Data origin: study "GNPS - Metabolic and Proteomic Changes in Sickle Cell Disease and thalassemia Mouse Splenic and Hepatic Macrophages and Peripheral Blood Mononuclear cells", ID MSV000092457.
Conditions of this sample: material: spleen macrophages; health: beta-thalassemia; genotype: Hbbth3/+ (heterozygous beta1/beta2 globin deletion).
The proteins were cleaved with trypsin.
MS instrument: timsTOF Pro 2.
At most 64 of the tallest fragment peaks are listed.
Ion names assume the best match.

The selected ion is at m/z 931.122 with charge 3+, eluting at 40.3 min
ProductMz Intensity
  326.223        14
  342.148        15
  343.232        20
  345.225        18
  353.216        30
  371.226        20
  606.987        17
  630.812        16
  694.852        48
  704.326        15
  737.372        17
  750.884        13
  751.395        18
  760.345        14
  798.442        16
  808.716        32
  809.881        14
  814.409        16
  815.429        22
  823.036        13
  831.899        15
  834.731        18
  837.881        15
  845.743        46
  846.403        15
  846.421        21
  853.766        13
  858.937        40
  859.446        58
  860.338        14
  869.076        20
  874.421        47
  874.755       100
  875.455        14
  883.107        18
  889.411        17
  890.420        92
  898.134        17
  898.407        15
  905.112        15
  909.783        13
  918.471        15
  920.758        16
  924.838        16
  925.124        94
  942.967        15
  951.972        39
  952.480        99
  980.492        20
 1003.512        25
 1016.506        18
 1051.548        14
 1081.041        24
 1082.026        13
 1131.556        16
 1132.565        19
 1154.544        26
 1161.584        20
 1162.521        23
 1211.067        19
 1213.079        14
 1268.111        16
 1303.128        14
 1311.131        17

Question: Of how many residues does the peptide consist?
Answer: Length: 24 residues.

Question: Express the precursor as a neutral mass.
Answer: A neutral mass of 2790.344 Da follows from (m/z − 1.00728) × 3.

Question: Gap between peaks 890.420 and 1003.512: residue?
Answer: Gap 113.092: leucine or isoleucine (L/I), residue mass 113.084.

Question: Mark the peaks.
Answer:
mz,ion
345.225,y3 +AVR
890.420,y8
1003.512,y9 +I
1131.556,y10 +Q
630.812,y11 2+ +E
694.852,y12 2+ +K
751.395,y13 2+ +L
815.429,y14 2+ +Q
858.937,y15 2+ +S
951.972,y16 2+ +W
1211.067,y20 2+
1311.131,y22 2+ +SL
874.421,y22 3+
371.226,b4
889.411,b8
1162.521,b10 +WS
353.216,b4-H2O
942.967,b16-NH3 2+
343.232,a4
925.124,precursor-H2O 3+
859.446,y15 2+ M+1
874.755,y22 3+ M+1
1132.565,y10 M+1

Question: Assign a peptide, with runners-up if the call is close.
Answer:
  GISLNM[+15.9949]EQWSQLKEQISDIDDAVR (0.99)